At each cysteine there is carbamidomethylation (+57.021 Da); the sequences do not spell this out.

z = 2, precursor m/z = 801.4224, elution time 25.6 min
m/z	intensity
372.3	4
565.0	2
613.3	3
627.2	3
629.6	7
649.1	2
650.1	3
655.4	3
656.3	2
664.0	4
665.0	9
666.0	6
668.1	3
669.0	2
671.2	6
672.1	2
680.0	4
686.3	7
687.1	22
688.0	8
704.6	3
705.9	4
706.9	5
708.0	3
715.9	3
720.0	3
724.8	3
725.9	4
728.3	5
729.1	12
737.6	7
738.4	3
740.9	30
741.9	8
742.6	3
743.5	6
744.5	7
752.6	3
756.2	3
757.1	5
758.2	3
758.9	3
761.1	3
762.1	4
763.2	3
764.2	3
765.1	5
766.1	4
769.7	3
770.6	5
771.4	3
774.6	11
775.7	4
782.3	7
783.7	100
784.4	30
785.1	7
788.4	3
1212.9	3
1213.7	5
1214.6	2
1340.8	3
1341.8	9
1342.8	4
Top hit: QTDEEKEELKKPK
Estimated confidence: very high
Next best: none
Mods: none; Theoretical neutral mass: 1600.8308 Da; Backbone bonds with an ion: 4 of 12; Source protein: Adipocyte enhancer-binding protein 1 (AEBP1, Q8IUX7); Position in protein: 331-343; Order taken from the database: Q1-T2, D3-E7, L9-K10, K11-K13
Fragment annotation: 372.3 -> y3; 613.3 -> y5; 687.1 -> y11^2; 742.6 -> y6; 1213.7 -> b10-NH3; 1214.6 -> b10-NH3+i; 1340.8 -> b11-H2O; 1341.8 -> b11-NH3; 1342.8 -> b11-NH3+i

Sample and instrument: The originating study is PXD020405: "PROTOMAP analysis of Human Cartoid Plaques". The specimen is from Homo sapiens. Recorded for this sample: material: carotid atherosclerotic plaque tissue; clinical group: carotid atherosclerosis; method: SDS-PAGE in-gel tryptic digest, label-free LC-MS/MS; fraction: gel band 2. The protein sample was treated with trypsin for digestion. Precursor fragmentation: CID. Fragments were measured at unit resolution, so match them within 0.5 m/z.